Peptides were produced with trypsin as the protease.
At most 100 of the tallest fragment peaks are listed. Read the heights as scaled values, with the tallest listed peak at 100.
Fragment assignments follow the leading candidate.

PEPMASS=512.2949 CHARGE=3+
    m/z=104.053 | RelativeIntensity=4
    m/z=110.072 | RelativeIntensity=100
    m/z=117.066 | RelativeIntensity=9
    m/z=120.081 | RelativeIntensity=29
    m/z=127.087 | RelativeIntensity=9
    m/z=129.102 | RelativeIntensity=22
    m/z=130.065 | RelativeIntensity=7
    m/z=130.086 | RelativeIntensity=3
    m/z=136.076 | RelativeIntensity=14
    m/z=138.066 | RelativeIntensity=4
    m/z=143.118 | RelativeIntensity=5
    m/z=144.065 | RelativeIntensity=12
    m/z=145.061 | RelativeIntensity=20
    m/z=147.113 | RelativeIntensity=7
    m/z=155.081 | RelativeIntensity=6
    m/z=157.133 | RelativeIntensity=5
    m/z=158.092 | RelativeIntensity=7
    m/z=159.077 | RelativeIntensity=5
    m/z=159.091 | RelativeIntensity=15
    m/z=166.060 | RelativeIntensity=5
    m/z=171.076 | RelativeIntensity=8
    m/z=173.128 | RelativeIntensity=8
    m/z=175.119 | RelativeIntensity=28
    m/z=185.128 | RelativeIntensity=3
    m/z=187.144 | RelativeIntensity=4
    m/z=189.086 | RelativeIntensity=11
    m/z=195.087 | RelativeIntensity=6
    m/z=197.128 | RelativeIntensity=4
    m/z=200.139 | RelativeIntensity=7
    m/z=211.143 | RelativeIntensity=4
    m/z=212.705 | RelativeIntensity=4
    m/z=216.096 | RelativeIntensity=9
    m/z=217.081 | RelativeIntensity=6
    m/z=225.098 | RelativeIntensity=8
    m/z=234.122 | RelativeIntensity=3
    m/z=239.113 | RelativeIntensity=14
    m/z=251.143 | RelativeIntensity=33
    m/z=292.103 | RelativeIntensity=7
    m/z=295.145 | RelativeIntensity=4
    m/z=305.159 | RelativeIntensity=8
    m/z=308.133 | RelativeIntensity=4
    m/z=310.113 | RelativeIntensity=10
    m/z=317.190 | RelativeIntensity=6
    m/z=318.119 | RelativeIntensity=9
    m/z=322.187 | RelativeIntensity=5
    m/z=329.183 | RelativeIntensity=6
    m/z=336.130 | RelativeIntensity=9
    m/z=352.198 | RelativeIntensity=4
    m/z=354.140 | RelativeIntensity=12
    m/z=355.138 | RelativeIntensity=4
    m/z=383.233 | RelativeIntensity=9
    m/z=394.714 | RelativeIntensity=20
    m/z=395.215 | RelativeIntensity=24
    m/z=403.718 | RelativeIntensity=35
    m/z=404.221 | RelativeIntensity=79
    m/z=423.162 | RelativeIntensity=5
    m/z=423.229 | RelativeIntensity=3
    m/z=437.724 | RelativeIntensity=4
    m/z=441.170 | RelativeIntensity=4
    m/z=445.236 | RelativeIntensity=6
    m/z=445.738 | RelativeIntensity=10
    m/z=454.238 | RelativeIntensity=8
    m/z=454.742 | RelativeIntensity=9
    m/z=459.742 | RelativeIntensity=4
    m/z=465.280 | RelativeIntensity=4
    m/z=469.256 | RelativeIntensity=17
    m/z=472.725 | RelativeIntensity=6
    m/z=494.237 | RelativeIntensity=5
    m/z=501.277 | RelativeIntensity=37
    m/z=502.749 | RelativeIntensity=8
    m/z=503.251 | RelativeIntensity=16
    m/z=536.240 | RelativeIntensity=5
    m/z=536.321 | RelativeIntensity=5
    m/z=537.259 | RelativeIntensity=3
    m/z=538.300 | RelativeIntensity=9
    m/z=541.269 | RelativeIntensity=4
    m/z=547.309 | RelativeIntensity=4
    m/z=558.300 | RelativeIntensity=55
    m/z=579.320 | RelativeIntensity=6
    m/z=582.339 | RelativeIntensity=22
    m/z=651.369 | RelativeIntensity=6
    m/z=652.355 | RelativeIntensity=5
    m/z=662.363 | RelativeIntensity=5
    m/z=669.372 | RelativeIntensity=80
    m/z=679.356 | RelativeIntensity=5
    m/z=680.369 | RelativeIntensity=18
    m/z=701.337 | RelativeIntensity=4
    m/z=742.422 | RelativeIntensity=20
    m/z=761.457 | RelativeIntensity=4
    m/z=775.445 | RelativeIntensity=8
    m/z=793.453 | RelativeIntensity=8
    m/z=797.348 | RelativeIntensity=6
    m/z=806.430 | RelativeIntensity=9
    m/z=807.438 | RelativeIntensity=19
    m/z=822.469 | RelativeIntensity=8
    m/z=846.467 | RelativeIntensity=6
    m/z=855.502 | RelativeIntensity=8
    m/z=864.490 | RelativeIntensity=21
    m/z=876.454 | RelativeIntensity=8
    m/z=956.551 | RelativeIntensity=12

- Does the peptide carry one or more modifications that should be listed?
  Negative.

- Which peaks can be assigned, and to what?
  {"175.119": "y1", "317.190": "y3", "404.221": "y4", "501.277": "y5", "251.143": "y5(2+)", "558.300": "y6", "742.422": "y8", "855.502": "y9", "956.551": "y10", "547.309": "y11(2+)", "145.061": "b2", "216.096": "b3", "329.183": "b4", "579.320": "b6", "680.369": "b7", "793.453": "b8", "864.490": "b9", "158.092": "y1-NH3", "541.269": "y6-NH3", "538.300": "y11-H2O(2+)", "662.363": "b7-H2O", "775.445": "b8-H2O", "846.467": "b9-H2O", "117.066": "a2", "127.087": "internal-GP-CO", "155.081": "internal-GP", "157.133": "internal-AI-CO", "159.077": "internal-SA", "185.128": "internal-AI", "239.113": "internal-HT", "352.198": "internal-IHT", "465.280": "internal-IIHT", "110.072": "imm(H)"}

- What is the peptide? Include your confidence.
  SGAIIHTIALGPSAAR (prob. 0.99)
Probable second peptide in the scan: DTHSLFFR/2 at m/z 511.76, with b2 217.081, y2 322.187, b3 354.140, b4 441.170, y3 469.256, y4 582.339, y5 669.372, y6 806.430